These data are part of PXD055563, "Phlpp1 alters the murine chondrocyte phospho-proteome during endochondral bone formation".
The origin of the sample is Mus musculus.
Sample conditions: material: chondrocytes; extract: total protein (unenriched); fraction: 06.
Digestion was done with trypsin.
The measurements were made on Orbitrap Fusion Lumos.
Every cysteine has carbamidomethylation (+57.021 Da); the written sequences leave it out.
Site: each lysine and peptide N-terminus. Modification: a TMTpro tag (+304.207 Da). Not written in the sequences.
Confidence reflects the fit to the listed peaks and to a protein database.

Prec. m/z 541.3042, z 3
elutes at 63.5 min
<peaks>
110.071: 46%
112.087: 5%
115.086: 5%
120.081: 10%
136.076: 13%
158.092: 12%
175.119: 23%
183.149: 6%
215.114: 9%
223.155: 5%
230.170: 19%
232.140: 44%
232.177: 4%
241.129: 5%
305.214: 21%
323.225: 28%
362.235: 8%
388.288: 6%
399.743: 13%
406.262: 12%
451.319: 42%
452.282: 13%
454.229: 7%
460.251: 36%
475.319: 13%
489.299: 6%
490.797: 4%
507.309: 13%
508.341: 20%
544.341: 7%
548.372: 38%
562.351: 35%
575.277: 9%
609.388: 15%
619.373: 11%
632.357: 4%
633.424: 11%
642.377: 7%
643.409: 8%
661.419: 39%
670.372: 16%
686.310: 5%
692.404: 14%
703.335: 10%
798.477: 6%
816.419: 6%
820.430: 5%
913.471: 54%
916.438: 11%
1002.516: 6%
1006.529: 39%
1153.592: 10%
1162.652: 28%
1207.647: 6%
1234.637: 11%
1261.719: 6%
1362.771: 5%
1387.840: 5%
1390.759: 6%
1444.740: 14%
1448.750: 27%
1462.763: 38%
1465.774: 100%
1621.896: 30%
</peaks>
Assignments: 175.119 y1 +R, 232.140 y2 +G, 460.251 y4 +VE, 575.277 y5 +D, 703.335 y6 +Q, 816.419 y7 +L, 913.471 y8 +P, 452.282 b1 +F, 1162.652 b7, 1261.719 b8 +V, 1390.759 b9 +E, 158.092 y1-NH3, 215.114 y2-NH3, 686.310 y6-NH3, 1153.592 y10-NH3, 692.404 b3-NH3, 1362.771 a9, 1621.896 prec, 454.229 internal-PLQD, 112.087 imm(R-NH3), 120.081 imm(F), 305.214 intact tag
Leading candidate: FTRPLQDVEGR
Conf.: 0.99
Modified residues: only the fixed ones | Backbone bonds with an ion: 9 of 10 | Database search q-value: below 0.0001 | Source protein: Obscurin-like protein 1 (Obsl1, D3YYU8) | Species: Mus musculus | Neutral mass: 1620.891 Da | Stretches of unproven order: T2-R3